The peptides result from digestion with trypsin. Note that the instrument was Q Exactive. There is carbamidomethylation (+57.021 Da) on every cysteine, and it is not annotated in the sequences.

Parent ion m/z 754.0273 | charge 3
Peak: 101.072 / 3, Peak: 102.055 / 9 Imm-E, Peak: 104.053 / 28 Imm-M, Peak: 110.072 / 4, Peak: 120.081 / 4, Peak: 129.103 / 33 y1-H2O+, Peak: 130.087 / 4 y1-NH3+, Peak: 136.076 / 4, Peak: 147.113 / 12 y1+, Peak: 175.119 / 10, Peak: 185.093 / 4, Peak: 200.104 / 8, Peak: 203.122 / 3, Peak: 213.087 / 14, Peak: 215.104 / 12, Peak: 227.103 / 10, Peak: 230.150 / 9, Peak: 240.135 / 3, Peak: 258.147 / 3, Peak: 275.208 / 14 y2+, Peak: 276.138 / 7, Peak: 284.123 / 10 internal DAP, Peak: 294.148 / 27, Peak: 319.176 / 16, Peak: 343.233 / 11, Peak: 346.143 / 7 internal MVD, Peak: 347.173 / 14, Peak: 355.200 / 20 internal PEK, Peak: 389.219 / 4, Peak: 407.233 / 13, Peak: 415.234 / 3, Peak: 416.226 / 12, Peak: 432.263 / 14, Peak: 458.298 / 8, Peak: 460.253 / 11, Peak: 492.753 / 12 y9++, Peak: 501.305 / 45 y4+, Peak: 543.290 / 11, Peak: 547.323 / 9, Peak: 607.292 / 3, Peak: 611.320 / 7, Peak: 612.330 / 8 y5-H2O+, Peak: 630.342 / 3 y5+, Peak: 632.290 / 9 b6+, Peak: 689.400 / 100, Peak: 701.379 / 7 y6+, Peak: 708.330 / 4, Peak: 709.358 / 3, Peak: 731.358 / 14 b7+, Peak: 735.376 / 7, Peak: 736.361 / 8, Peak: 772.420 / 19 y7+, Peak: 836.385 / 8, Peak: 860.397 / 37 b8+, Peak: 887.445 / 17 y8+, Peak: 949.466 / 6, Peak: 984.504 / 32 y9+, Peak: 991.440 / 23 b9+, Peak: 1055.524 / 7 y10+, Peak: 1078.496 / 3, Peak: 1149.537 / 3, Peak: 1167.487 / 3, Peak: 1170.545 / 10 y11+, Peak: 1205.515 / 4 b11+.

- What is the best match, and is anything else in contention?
  - KATSEDVEMVDAPDAAEPEKK, 99%